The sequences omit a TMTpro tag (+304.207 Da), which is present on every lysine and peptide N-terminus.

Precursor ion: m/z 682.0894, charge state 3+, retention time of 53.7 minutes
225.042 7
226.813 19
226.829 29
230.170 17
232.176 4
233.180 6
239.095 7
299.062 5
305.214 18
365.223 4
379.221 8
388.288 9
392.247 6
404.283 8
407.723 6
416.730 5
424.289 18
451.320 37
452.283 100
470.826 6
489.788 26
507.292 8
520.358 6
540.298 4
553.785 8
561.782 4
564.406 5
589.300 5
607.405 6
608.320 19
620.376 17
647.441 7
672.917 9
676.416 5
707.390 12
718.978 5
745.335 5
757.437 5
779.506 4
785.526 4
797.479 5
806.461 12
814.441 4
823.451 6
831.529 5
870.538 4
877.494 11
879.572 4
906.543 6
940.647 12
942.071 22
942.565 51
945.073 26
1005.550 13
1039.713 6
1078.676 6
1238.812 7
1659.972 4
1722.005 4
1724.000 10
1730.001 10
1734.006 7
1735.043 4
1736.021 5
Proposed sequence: STDVVAQVGKK
How sure: very high
Molecular formula: C72[13C]21H161N17[15N]6O26
Intensity explained: 25%
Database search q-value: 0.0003
Protein: peptidylprolyl isomerase (ppiD, Q6MRQ5)
Residues: 20-30
Precursor neutral mass: 2043.246 Da
Annotation: y1 (451.320) | y3 (940.647) | y3++ (470.826) | y4 (1039.713) | y4++ (520.358) | y6 (1238.812) | y8++ (718.978) | b1 (392.247) | b3 (608.320) | b4 (707.390) | b5 (806.461) | b6 (877.494) | b7 (1005.550) | b10++ (797.479) | p-NH3+++ (676.416) | whole tag (305.214)

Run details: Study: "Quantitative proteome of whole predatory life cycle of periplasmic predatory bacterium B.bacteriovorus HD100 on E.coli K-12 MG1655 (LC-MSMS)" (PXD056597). The sample was taken from Bdellovibrio bacteriovorus HD100. The sample: strain: HD100 and K-12 MG1655; material: cell pellet; genotype: wild type; medium: Ca/HEPES buffer. The proteins had been digested by trypsin. Measurements were performed with Orbitrap Fusion Lumos as the instrument.